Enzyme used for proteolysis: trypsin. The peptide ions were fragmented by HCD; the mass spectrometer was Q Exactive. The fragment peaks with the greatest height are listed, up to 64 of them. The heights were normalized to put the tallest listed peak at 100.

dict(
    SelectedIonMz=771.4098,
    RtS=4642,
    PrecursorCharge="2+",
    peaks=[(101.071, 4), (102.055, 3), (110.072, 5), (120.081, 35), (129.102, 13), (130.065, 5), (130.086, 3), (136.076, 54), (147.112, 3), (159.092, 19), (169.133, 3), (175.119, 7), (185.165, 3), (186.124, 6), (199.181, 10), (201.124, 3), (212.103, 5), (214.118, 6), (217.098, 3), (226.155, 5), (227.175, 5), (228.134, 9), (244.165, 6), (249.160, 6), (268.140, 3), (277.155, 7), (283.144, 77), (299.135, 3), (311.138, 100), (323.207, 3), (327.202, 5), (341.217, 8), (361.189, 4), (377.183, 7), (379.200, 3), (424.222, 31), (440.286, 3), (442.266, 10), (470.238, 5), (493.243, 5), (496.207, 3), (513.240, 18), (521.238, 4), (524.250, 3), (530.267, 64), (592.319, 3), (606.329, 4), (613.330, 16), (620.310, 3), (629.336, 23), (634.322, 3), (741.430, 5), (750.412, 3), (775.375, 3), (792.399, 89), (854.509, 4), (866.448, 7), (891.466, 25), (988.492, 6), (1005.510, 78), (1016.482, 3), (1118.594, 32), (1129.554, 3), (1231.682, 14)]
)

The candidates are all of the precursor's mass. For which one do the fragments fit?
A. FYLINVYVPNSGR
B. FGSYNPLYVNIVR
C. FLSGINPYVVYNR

Answer: A
Matched fragment ions of the b and y series: 11 for A, 1 for B and 1 for C.

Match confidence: 0.99
Explained peaks:
120.08: F immonium
136.08: Y immonium
175.12: y(1)
186.12: int(NV-CO)
199.18: int(LI-CO)
212.10: int(PN)
214.12: int(NV)
227.18: int(LI)
228.13: int(IN)
249.16: int(YL-CO)
277.16: int(YL)
283.14: a(2)
299.14: int(PNS)
311.14: b(2)
327.20: int(INV)
341.22: int(LIN)
377.18: int(NVY)
424.22: b(3)
440.29: int(LINV)
513.24: y(5)-NH3
530.27: y(5)
629.34: y(6)
634.32: b(5)-NH3
750.41: b(6)
775.38: y(7)-NH3
792.40: y(7)
891.47: y(8)
988.49: y(9)-NH3
1005.51: y(9)
1118.59: y(10)
1231.68: y(11)